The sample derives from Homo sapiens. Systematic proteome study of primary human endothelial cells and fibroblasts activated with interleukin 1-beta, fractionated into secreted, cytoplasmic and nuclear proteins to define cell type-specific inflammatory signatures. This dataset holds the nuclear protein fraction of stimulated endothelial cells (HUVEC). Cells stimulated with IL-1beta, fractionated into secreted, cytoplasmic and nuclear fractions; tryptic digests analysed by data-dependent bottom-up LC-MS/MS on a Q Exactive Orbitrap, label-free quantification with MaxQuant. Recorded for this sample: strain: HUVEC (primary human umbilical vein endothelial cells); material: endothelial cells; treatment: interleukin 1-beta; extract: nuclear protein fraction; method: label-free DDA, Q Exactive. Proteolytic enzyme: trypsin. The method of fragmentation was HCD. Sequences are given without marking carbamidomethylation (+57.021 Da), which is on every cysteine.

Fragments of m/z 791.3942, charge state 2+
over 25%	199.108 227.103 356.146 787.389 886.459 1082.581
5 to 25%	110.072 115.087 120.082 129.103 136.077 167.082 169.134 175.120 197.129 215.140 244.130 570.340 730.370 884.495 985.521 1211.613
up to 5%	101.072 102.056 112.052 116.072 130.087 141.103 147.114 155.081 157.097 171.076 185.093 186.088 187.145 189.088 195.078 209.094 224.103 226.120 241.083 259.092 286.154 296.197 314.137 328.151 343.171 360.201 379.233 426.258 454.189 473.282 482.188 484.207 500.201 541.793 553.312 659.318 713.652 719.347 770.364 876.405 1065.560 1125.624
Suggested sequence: GSPEEPVVGCPLGQR [very high, 99%]
Mods: only the fixed ones | Monoisotopic mass: 1580.7617 Da | Species: Homo sapiens | Residues whose order the peaks leave open: G1-E4, G13-Q14
Peak assignments: 101.072 = immonium Q, 102.056 = immonium E, 129.103 = internal VG-CO, 157.097 = internal VG, 167.082 = internal SP-H2O, 169.134 = internal PV-CO, 175.120 = y1, 185.093 = internal SP, 186.088 = internal GQ, 197.129 = internal PV, 199.108 = internal PE-CO, 209.094 = internal PE-H2O, 224.103 = b3-H2O, 227.103 = internal PE, 241.083 = internal EE-H2O, 259.092 = internal EE, 286.154 = y2-NH3, 296.197 = internal PVV, 314.137 = internal SPE, 343.171 = y3-NH3, 356.146 = internal PEE, 360.201 = y3, 473.282 = y4, 482.188 = b5-H2O, 500.201 = b5, 541.793 = y10++, 553.312 = y5-NH3, 570.340 = y5, 730.370 = y6, 770.364 = y7-NH3, 787.389 = y7, 886.459 = y8, 985.521 = y9, 1065.560 = y10-NH3, 1082.581 = y10, 1211.613 = y11